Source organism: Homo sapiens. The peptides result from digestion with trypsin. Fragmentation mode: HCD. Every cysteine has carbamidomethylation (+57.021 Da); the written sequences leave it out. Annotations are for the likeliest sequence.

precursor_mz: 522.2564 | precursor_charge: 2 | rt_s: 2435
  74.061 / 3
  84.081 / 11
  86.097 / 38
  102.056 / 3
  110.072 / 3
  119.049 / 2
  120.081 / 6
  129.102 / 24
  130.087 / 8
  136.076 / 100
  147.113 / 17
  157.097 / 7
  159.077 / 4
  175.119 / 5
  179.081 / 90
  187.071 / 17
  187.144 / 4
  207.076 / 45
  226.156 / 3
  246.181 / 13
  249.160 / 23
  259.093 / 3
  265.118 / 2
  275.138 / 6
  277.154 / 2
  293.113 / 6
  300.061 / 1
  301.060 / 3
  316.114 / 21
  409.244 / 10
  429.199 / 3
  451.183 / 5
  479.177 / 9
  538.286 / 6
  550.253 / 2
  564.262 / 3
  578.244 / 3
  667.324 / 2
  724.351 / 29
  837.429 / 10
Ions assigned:
m/z 147.113: y1
m/z 246.181: y2
m/z 409.244: y3
m/z 538.286: y4
m/z 667.324: y5
m/z 724.351: y6
m/z 837.429: y7
m/z 207.076: b1
m/z 129.102: y1-H2O
m/z 130.087: y1-NH3
m/z 179.081: a1
m/z 159.077: int GE-CO
m/z 187.071: int GE
m/z 259.093: int EE
m/z 265.118: int EY-CO
m/z 293.113: int EY
m/z 316.114: int GEE
m/z 429.199: int LGEE
m/z 479.177: int GEEY
m/z 84.081: imm. K-NH3
m/z 86.097: imm. L/I
m/z 102.056: imm. E
m/z 136.076: imm. Y
Putative IDs: {"(carb)-YLGEEYVK": "99%"}
Modified residues: carbamylation on the N-terminus
Elemental formula: C48H70N10O16
Calculated monoisotopic mass: 1042.4971 Da
Backbone bonds with an ion: 7 of 7
Protein match: Serotransferrin (TF, P02787)
Protein positions: 669-676
Precursor neutral mass: 1042.498 Da
Stretches of unproven order: none